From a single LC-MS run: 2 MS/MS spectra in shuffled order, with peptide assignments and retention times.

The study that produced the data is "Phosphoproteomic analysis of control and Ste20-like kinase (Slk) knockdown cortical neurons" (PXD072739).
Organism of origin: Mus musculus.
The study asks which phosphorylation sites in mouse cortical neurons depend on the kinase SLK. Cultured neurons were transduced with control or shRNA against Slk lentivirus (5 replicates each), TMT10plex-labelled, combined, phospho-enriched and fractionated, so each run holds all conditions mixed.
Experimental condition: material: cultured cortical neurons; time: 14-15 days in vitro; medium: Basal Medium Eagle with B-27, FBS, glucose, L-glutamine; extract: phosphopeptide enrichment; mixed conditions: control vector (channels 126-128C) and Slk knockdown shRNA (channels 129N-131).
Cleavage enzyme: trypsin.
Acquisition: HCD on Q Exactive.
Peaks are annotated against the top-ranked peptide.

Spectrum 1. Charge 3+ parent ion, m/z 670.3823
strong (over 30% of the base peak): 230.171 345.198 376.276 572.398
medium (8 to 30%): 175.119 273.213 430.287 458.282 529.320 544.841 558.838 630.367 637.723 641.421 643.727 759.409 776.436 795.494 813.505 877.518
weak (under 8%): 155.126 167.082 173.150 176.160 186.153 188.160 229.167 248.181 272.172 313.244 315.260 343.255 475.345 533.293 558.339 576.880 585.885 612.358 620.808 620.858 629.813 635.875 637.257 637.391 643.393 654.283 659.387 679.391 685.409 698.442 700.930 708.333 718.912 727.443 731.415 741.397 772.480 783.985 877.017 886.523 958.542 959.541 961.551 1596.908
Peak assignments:
y1: 376.28
y2: 475.35
y3: 572.40
y10^2+: 776.44
b1: 345.20
b2: 458.28
b3: 529.32
b4: 630.37
b5: 759.41
b6^2+: 558.84
b8^2+: 635.88
y4-H3PO4: 641.42
y5-H3PO4: 698.44
y6-H3PO4: 795.49
y7-H3PO4^2+: 576.88
y10-H3PO4^2+: 727.44
y11-H3PO4^2+: 783.99
b4-H2O: 612.36
b5-H2O: 741.40
b10-H3PO4^2+: 718.91
a2: 430.29
a5: 731.42
parent-H3PO4^3+: 637.72
internal-TEK[+229.1629]P: 685.41
cleaved tag: 230.17
Leading candidate: [+229.1629]-DIATEK[+229.1629]PGS[+79.9663]PVK[+229.1629]
Match probability: 0.99
Retention time: 84.4 min

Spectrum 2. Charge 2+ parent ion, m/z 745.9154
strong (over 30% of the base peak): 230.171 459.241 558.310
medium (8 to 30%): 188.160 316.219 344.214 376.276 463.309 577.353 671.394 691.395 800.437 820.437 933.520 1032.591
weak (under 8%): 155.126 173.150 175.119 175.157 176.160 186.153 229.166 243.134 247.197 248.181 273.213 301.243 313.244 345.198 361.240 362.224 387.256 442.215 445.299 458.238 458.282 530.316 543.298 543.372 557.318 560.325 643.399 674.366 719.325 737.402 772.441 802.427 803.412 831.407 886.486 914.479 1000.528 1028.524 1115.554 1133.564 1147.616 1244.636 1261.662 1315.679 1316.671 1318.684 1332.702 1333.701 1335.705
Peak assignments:
y1: 376.28
y2: 463.31
y3: 577.35
y4: 691.40
y5: 820.44
y6: 933.52
y7: 1032.59
y8: 1147.62
b1: 344.21
b2: 459.24
b3: 558.31
b4: 671.39
b5: 800.44
b6: 914.48
b7: 1028.52
b8: 1115.55
y2-H2O: 445.30
y3-NH3: 560.33
y4-NH3: 674.37
y5-H2O: 802.43
y5-NH3: 803.41
b2-NH3: 442.22
a1: 316.22
a3: 530.32
a4: 643.40
a5: 772.44
a6: 886.49
a7: 1000.53
parent-NH3^2+: 737.40
internal-LE: 243.13
cleaved tag: 230.17
Leading candidate: [+229.1629]-NDVLENNSK[+229.1629]
Match probability: 0.99
Retention time: 72.8 min